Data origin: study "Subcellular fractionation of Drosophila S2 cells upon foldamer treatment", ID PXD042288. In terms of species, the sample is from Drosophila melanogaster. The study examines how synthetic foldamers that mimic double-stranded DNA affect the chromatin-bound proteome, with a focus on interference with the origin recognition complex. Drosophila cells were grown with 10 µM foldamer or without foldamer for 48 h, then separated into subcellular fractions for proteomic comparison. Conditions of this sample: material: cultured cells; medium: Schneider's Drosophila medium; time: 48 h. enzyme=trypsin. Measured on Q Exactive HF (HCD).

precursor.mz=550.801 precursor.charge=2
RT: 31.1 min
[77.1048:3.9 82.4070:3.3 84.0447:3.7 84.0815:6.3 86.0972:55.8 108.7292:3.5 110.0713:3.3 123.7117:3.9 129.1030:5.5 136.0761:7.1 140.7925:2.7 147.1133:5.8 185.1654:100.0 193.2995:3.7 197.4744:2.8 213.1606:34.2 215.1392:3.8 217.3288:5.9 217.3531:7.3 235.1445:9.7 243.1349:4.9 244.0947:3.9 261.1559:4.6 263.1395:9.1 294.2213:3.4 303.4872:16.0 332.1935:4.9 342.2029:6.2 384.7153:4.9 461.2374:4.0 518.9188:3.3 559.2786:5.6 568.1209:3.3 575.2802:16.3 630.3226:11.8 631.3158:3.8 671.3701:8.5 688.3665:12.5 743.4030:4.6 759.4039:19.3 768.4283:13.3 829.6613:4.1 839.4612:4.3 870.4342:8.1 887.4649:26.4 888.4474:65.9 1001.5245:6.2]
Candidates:
1) VIEAINEANK: high, 99%
Modified residues: none
Formula: C47H81N13O17
Share of listed intensity explained: 67%
Backbone bonds with an ion: 9 of 9
Source protein: GH10002p (Dmel\CG6013, Q9VE08)
Position in protein: 106-115
Species: Drosophila melanogaster
Measured neutral mass: 1099.587 Da
Order not fixed by the main ion series: none
Fragment annotation:
* 84.0447 = immonium E-H2O
* 84.0815 = immonium K-NH3
* 86.0972 = immonium L/I
* 129.1030 = y1-H2O
* 147.1133 = y1
* 185.1654 = a2
* 213.1606 = b2
* 215.1392 = internal IE-CO
* 243.1349 = internal IE
* 244.0947 = internal NE
* 261.1559 = y2
* 332.1935 = y3
* 342.2029 = b3
* 461.2374 = y4
* 575.2802 = y5
* 688.3665 = y6
* 759.4039 = y7
* 870.4342 = y8-H2O
* 888.4474 = y8
* 1001.5245 = y9